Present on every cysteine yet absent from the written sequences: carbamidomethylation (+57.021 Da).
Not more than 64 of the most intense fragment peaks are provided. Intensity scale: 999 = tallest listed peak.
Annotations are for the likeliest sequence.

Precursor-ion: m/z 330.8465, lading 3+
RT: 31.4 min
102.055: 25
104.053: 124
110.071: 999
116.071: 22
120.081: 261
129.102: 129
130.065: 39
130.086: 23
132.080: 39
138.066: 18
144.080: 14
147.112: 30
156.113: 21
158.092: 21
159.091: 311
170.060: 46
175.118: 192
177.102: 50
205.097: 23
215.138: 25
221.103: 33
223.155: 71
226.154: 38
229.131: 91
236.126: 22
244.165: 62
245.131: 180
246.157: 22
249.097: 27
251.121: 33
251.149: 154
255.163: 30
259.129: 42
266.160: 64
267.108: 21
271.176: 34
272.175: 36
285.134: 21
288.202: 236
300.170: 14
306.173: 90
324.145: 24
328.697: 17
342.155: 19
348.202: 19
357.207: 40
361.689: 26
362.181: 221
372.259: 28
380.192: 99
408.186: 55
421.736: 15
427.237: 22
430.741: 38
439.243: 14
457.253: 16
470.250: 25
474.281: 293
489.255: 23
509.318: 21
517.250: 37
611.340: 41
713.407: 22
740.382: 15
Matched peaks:
175.118  y1
288.202  y2
474.281  y3
611.340  y4
306.173  y4^2
740.382  y5
427.237  y6^2
251.149  b2
380.192  b3
517.250  b4
259.129  b4^2
158.092  y1-NH3
271.176  y2-NH3
457.253  y3-NH3
229.131  y3-NH3^2
361.689  y5-H2O^2
362.181  b3-H2O
223.155  a2
489.255  a4
249.097  int EH-H2O
267.108  int EH
272.175  int WL-CO
300.170  int WL
324.145  int HW
102.055  imm(E)
110.071  imm(H)
159.091  imm(W)
First choice: HLEHWLR (99%)
Modified residues: none; Molecular formula: C46H67N15O10; Calculated mass: 989.5195 Da; Backbone bonds with an ion: 6 of 6; Neutral mass: 989.518 Da

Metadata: Taxonomy: Homo sapiens. Conditions of this sample: method: strong cation exchange fractionation; extract: strong cation exchange peptide fraction; fraction: SCX fraction X. Proteolysis: trypsin. Tandem mass spectra were obtained by HCD.